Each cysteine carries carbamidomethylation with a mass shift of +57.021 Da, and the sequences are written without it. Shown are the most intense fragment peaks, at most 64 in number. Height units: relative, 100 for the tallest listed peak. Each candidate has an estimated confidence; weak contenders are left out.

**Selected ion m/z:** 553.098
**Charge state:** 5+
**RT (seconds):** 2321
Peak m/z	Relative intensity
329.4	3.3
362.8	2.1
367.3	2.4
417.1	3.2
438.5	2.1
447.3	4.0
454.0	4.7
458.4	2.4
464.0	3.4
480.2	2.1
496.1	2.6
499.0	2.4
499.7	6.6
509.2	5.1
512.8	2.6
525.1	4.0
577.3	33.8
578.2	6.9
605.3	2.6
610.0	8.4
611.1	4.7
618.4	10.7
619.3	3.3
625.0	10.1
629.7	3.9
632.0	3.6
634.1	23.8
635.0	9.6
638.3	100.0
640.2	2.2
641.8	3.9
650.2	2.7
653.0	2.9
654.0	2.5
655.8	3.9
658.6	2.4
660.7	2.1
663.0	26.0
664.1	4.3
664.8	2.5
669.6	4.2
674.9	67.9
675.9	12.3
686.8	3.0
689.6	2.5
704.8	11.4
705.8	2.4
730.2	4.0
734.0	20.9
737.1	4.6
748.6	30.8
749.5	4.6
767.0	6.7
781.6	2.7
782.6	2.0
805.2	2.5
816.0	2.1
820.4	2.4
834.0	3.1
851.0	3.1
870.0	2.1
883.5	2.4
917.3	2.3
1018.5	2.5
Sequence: LVNHVSSMRPNIFLGVSEGSAQYKK
Probability: 0.99
PTMs: none | Molecular formula: C122H197N35O36S | Share of listed intensity explained: 39% | Bond coverage: 5 of 24 | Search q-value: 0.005 | Taxon: Mus musculus
Annotation: b12^2 (674.9) | y11^2 (577.3) | b13^2 (748.6) | y12^2 (634.1) | y20^3 (734.0) | y19^3 (704.8) | b11^2 or b17^3 (618.4) | y12-H2O^2 (625.0)

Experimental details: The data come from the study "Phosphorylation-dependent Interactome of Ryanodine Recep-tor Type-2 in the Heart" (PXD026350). The sample derives from Mus musculus. Conditions of this sample: material: heart ventricle lysate. Proteins were subjected to digestion with trypsin. The instrument was LTQ Orbitrap Discovery, and the fragmentation method was CID. MS2 resolution: low (0.5 m/z tolerance).